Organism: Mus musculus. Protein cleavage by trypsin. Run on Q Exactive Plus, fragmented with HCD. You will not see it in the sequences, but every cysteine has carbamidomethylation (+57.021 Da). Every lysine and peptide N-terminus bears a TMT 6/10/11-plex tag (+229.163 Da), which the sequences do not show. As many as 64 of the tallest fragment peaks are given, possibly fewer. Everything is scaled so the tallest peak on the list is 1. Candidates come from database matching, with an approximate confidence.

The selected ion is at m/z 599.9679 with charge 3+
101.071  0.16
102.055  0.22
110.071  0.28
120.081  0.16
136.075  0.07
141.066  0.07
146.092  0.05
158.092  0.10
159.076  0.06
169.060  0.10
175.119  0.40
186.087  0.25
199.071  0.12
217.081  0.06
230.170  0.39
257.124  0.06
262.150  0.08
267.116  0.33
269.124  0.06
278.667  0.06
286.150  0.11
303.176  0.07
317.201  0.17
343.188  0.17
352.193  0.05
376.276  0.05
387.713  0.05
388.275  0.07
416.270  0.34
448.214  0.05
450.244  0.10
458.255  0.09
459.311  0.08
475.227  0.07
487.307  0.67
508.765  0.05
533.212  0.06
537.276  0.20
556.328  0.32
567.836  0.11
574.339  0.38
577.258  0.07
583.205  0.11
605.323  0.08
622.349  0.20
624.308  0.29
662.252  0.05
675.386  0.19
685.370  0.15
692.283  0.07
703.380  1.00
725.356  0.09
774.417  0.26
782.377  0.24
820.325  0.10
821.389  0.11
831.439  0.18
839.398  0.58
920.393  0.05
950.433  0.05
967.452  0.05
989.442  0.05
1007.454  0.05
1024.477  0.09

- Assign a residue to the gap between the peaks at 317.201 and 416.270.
  A gap of 99.069 fits valine (V), residue mass 99.068.

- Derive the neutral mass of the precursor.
  1796.882 Da, obtained as 3 × (m/z − 1.00728).

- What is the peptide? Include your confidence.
  SVASEAGQGGTSSFQR
Confidence: 0.99

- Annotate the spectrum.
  [(101.071, "immonium Q"), (102.055, "immonium E"), (120.081, "immonium F"), (141.066, "AS-H2O internal"), (158.092, "y1-NH3"), (159.076, "AS internal"), (175.119, "y1"), (186.087, "GQ internal"), (199.071, "SE-H2O internal"), (217.081, "SE internal"), (230.170, "intact tag"), (257.124, "AGQ internal"), (286.150, "y2-NH3"), (303.176, "y2"), (317.201, "b1"), (388.275, "a2"), (416.270, "b2"), (450.244, "y3"), (459.311, "a3"), (475.227, "y9-H2O²⁺"), (487.307, "b3"), (537.276, "y4"), (556.328, "b4-H2O"), (574.339, "b4"), (624.308, "y5"), (675.386, "a5"), (685.370, "b5-H2O"), (703.380, "b5"), (725.356, "y6"), (774.417, "b6"), (782.377, "y7"), (821.389, "y8-H2O"), (831.439, "b7"), (839.398, "y8"), (950.433, "y9-NH3"), (967.452, "y9"), (1007.454, "y10-NH3"), (1024.477, "y10")]

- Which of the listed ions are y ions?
  y1, y2, y3, y4, y5, y6, y7, y8, y9 and y10.

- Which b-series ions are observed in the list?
  b1, b2, b3, b4, b5, b6 and b7.